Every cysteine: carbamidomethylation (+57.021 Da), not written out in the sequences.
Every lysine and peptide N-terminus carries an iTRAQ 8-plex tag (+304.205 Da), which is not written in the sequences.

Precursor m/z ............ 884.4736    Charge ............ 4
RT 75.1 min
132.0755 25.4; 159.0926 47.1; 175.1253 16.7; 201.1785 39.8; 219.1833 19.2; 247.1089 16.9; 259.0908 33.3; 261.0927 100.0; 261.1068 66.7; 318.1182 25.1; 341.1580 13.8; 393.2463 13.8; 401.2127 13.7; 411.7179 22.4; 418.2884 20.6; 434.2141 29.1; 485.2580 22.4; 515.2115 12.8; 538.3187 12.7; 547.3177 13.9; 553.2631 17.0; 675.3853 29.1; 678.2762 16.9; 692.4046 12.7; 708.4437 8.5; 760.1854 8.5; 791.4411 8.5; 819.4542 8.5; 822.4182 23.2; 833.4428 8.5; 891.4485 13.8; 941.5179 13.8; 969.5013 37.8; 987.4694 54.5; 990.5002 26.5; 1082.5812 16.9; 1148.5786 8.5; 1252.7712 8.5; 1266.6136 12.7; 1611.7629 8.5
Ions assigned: {"418.2884": "b1", "675.3853": "b3", "822.4182": "b4", "819.4542": "y4-17"}
Best match: LEQM(ox)FLVALADTVATTSTELDENRDK
Assignment confidence: uncertain

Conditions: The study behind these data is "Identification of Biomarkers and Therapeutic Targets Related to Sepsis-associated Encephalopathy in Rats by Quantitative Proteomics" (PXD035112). The biological material was derived from Rattus norvegicus. Experimental condition: strain: Sprague-Dawley; material: whole brain tissue; time: 24 h after surgery; mixed groups: cecal ligation and puncture sepsis and sham surgery. The protease used was trypsin. Instrument for these spectra: TripleTOF 5600.